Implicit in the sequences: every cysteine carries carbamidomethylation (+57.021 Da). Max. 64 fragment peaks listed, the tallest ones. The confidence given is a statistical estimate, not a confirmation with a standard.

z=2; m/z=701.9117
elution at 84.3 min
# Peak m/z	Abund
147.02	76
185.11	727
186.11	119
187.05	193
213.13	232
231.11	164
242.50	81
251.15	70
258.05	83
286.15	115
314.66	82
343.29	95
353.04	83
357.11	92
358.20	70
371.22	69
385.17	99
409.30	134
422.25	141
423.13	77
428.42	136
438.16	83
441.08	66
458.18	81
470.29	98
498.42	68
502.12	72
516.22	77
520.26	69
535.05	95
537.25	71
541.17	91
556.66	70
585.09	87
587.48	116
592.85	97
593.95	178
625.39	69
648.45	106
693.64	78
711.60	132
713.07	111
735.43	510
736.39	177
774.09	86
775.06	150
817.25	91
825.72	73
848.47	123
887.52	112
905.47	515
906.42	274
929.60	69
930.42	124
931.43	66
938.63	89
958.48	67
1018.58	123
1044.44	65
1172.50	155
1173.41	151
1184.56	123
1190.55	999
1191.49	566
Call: VLN[Deamidated]GLGISIISTSK
Reliability: confident, 98%
PTMs: deamidation on N3
Error: +0.7 ppm
Intensity explained: 53%
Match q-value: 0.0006
Protein match: Small ribosomal subunit protein uS8 (rpsH, D6GQ58)
Residues: 97-110
Species: Filifactor alocis
What each peak is:
  147.02 y1+
  422.25 y4+
  648.45 y6+
  735.43 y7+
  848.47 y8+
  905.47 y9+
  1018.58 y10+
  1190.55 y12+
  213.13 b2+
  385.17 b4+
  498.42 b5+
  887.52 y9-H2O+
  537.25 b6-H2O+
  185.11 a2+
  357.11 a4+
  470.29 a5+
  736.39 y7+ isotope
  906.42 y9+ isotope
  1191.49 y12+ isotope

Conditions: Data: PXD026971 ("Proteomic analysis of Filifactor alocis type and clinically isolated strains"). The sample under study is from Filifactor alocis. Plate-grown cells (FAA, anaerobic, 3 days) suspended in PBS, digested with PreOmics iST kit; nano-LC C18 (EASY-Spray) 110 min gradient, Orbitrap Fusion DDA, HCD ion trap MS/MS; pooled reference sample for Progenesis label-free quantification. Sample details: material: cells; medium: fastidious anaerobe agar; time: 3 days; extract: tryptic digest (PreOmics iST). Enzyme: trypsin. Instrument and fragmentation method: Orbitrap Fusion, HCD. Fragment m/z values are accurate only to about 0.5.